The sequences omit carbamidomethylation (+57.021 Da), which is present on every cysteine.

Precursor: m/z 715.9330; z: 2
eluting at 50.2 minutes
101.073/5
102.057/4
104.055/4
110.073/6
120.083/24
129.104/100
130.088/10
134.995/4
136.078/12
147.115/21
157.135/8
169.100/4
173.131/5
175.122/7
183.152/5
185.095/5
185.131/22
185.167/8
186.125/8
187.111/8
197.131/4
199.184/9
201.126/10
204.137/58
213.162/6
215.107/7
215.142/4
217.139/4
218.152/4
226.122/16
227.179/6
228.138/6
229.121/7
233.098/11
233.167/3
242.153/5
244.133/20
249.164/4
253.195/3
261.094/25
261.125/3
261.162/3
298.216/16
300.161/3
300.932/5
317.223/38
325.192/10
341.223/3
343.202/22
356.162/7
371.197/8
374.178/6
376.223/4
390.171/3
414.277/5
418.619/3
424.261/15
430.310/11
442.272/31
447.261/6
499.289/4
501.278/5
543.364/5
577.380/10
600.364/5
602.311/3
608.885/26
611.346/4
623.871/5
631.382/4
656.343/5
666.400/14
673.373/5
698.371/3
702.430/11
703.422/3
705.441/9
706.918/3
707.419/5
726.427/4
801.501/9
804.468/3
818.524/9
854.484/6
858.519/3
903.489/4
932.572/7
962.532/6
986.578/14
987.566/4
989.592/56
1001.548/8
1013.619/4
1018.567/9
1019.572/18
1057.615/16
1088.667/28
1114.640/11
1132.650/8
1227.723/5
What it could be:
1. VDKVGNLQFIIGK	firm
Formula: C66H111N17O18 | Source protein: Large ribosomal subunit protein uL1 (rplA, A0A1D2KCY2) | Taxon: Brochothrix thermosphacta | Observed mass: 1429.851 Da
Fragment assignments:
- 147.115: y1
- 204.137: y2
- 317.223: y3
- 430.310: y4
- 577.380: y5
- 705.441: y6
- 818.524: y7
- 932.572: y8
- 989.592: y9
- 1088.667: y10
- 608.885: y11++
- 666.400: y12++
- 215.107: b2
- 343.202: b3
- 442.272: b4
- 499.289: b5
- 726.427: b7
- 854.484: b8
- 1001.548: b9
- 501.278: b9++
- 1114.640: b10
- 1227.723: b11
- 129.104: y1-H2O
- 130.088: y1-NH3
- 186.125: y2-H2O
- 801.501: y7-NH3
- 600.364: y11-NH3++
- 325.192: b3-H2O
- 424.261: b4-H2O
- 187.111: a2
- 414.277: a4
- 706.918: p-H2O++
- 707.419: p-NH3++
- 199.184: int(II-CO)
- 227.179: int(II)
- 228.138: int(NL)
- 233.167: int(FI-CO)
- 242.153: int(LQ)
- 244.133: int(DK)
- 261.162: int(FI)
- 101.073: Q immonium
- 120.083: F immonium
Likely interfering peptide: EMIAGQVAALATQK (2+, m/z 715.90): b2 261.094, b3 374.178, y3 376.223, y4 447.261, y6 631.382, y7 702.430, y10 986.578, y11 1057.615

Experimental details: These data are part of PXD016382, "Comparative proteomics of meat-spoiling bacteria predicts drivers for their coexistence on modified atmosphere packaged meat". Sample conditions: material: bacterial cells; medium: meat simulation medium; time: exponential growth phase. Proteins were proteolysed with trypsin. Mass spectrometer: Q Exactive HF-X. Fragmentation method: HCD.